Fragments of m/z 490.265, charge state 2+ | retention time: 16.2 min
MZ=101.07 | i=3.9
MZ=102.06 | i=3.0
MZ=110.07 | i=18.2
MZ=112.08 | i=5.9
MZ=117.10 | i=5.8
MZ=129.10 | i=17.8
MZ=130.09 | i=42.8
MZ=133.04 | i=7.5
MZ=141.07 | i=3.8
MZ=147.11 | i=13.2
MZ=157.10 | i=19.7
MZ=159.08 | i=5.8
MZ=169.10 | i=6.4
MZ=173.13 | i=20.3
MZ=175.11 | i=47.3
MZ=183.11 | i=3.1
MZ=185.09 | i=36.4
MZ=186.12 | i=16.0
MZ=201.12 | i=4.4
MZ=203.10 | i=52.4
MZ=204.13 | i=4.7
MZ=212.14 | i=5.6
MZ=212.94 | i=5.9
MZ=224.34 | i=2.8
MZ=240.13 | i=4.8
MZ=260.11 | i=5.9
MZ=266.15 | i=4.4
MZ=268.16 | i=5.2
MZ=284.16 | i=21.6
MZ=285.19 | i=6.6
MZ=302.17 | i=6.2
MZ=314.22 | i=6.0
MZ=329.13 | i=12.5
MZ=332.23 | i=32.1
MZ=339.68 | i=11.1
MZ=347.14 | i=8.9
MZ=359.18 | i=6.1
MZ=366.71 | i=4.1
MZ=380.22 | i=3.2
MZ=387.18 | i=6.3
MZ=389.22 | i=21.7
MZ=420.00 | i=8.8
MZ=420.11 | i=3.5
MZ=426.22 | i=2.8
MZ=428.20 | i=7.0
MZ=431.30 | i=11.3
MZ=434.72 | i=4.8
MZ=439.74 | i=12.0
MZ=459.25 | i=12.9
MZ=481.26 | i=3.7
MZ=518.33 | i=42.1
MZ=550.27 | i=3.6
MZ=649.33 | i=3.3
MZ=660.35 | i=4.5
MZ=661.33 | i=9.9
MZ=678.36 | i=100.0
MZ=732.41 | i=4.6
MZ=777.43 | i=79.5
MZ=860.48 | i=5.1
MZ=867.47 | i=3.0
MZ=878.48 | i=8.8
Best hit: TTVC(cam)SVK(cam)K, 0.75
Observed mass: 978.515 Da
Peak labels:
ion	m/z
y1-H2O	129.10
y1-NH3	130.09
immonium C(cam)	133.04
y1	147.11
int. TV-CO	173.13
a2	175.11
int. TV-H2O	183.11
b2-H2O	185.09
int. TV	201.12
b2	203.10
int. VC(cam)	260.11
b3-H2O	284.16
int. VK(cam)	285.19
b3	302.17
y2-H2O	314.22
int. VC(cam)S-H2O	329.13
y2	332.23
y5^2	339.68
int. VC(cam)S	347.14
y6-H2O^2	380.22
y6^2	389.22
y3	431.30
y7^2	439.74
precursor-H2O^2	481.26
y4	518.33
y5-H2O	660.35
y5-NH3	661.33
y5	678.36
y6	777.43
y7	878.48

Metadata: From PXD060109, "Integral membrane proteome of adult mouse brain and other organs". Sample species: Mus musculus. Sample conditions: genotype: wild type; material: bladder; extract: integral membrane fraction (carbonate-extracted); time: adult. The peptides result from digestion with trypsin.